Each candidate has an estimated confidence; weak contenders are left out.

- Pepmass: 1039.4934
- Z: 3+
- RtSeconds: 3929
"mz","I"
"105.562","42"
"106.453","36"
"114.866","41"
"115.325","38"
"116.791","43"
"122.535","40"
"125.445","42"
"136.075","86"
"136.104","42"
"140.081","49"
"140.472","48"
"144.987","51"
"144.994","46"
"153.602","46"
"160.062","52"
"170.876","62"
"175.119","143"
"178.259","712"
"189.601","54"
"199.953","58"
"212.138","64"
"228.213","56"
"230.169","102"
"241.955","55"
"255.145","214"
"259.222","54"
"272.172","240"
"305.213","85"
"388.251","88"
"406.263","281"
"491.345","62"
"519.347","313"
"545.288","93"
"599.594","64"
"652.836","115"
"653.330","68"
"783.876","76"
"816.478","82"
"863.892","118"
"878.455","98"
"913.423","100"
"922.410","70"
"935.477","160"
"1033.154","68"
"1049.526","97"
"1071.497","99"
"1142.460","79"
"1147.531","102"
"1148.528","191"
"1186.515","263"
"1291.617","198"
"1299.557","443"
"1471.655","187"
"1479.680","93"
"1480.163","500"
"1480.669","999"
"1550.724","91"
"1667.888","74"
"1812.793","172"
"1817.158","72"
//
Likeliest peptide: (tmtpro)-TIPEAC(cam)RGDMMC(cam)VNQNGGYLC(cam)IPR
Assignment confidence: 0.99
Calculated mass: 3115.4455 Da
Precursor mass error: +4.1 ppm
Share of listed intensity explained: 46%
Bonds covered: 15 of 23
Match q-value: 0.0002
Protein's organism: Mus musculus
Order not shown by the fragments: P3-E4, C6-D9, N14-Q15, Y19-L20, C21-I22
Fragment assignments:
| m/z | ion |
|---|---|
| 175.119 | y1 |
| 272.172 | y2 |
| 545.288 | y4 |
| 878.455 | y7 |
| 935.477 | y8 |
| 1049.526 | y9 |
| 1291.617 | y11 |
| 1550.724 | y13 |
| 1812.793 | y15 |
| 1186.515 | y20^2 |
| 1299.557 | y22^2 |
| 406.263 | b1 |
| 519.347 | b2 |
| 816.478 | b5 |
| 652.836 | b9^2 |
| 783.876 | b11^2 |
| 863.892 | b12^2 |
| 913.423 | b13^2 |
| 1148.528 | b18^2 |
| 255.145 | y2-17 |
| 491.345 | a2 |
| 136.075 | imm(Y) |
| 305.213 | intact tag |

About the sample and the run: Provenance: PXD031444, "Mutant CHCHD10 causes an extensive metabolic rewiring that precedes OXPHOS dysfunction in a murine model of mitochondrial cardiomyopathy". Organism: Mus musculus. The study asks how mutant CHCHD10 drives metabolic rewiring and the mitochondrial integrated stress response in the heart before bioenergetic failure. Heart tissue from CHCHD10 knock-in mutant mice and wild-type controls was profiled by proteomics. Recorded for this sample: material: heart. Digest: trypsin. MS instrument: Orbitrap Fusion Lumos | fragmentation: HCD.